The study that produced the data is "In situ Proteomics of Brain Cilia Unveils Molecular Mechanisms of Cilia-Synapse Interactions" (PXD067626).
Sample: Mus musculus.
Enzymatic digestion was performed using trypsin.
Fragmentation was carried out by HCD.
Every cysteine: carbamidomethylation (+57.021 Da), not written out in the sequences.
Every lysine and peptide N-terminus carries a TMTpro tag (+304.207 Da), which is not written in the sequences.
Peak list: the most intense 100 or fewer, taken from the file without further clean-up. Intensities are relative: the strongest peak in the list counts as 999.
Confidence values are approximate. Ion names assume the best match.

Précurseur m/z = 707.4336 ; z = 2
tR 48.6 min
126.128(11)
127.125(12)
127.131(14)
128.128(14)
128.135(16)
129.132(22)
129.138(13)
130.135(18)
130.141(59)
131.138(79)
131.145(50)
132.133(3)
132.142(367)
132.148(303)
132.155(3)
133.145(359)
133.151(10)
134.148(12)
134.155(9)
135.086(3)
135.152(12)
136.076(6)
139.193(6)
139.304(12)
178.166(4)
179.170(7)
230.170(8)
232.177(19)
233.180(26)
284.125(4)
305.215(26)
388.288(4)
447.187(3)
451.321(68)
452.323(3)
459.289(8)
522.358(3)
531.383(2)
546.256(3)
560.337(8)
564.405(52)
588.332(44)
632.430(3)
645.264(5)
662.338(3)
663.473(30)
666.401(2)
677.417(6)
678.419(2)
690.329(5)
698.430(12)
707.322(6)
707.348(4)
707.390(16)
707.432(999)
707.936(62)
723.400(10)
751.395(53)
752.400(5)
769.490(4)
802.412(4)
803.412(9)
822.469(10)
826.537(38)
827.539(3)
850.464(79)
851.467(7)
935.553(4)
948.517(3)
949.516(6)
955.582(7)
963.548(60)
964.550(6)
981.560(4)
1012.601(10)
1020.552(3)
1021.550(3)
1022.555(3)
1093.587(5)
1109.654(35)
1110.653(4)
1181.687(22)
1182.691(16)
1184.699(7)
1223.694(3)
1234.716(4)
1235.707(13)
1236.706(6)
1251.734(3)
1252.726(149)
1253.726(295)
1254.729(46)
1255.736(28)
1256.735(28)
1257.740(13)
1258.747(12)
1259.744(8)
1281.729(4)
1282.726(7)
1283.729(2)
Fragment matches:
y1 +K	451.32
y2 +L	564.41
y3 +V	663.47
y4 +Y	826.54
y5 +E	955.58
y6 +G	1012.60
b2 +PG	459.29
b3 +E	588.33
b4 +Y	751.40
b5 +V	850.46
b6 +L	963.55
a3	560.34
a4	723.40
a5	822.47
a6	935.55
prec-H2O++	698.43
prec++	707.43
immonium Y	136.08
intact tag	305.22
reporter ion	126.13
reporter ion	127.13
reporter ion	127.13
reporter ion	128.13
reporter ion	128.14
reporter ion	129.13
reporter ion	129.14
reporter ion	130.14
reporter ion	130.14
reporter ion	131.14
reporter ion	131.15
reporter ion	132.14
reporter ion	132.15
reporter ion	132.16
reporter ion	133.15
reporter ion	133.15
reporter ion	134.15
reporter ion	134.16
reporter ion	135.15
y1 isotope	452.32
prec++ isotope	707.94
b4 isotope	752.40
y4 isotope	827.54
b5 isotope	851.47
b6 isotope	964.55
Peptide: PGEYVLK (85%); else PGEYVIK (10%)
Monoisotopic mass: 1412.8524 Da
Mass error: +0.1 ppm
Explained intensity: 77%
Order taken from the database: none